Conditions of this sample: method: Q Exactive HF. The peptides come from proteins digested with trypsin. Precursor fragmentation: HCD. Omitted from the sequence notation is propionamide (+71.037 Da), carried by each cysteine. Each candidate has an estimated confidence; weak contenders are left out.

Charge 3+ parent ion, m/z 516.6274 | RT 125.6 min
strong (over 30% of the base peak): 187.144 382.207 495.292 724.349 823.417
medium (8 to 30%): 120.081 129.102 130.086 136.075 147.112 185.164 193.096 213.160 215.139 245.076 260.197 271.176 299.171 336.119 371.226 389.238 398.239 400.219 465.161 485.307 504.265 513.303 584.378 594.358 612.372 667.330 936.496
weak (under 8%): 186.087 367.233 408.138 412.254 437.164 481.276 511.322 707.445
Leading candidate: TLGGALVLVGYDEIK
Confidence: 99%
Mods: none; Elemental formula: C71H118N16O22; Calculated mass: 1546.8607 Da; Intensity explained: 90%; Backbone bonds with an ion: 11 of 14; Protein: ADP/ATP translocase (PANT1444_LOCUS9932, A0A7S0HHP4); Protein positions: 331-345; Neutral mass: 1546.860 Da; Residues the ladder does not order: T1-L2, G3-A5
Fragment annotation:
* 147.112 = y1
* 260.197 = y2
* 389.238 = y3
* 504.265 = y4
* 667.330 = y5
* 724.349 = y6
* 823.417 = y7
* 936.496 = y8
* 215.139 = b2
* 400.219 = b5
* 513.303 = b6
* 612.372 = b7
* 129.102 = y1-H2O
* 130.086 = y1-NH3
* 371.226 = y3-H2O
* 382.207 = b5-H2O
* 495.292 = b6-H2O
* 594.358 = b7-H2O
* 707.445 = b8-H2O
* 187.144 = a2
* 485.307 = a6
* 584.378 = a7
* 185.164 = int(LV-CO)
* 186.087 = int(GGA)
* 213.160 = int(LV)
* 245.076 = int(DE)
* 299.171 = int(LGGA)
* 336.119 = int(GYD)
* 408.138 = int(YDE)
* 465.161 = int(GYDE)
* 136.075 = imm(Y)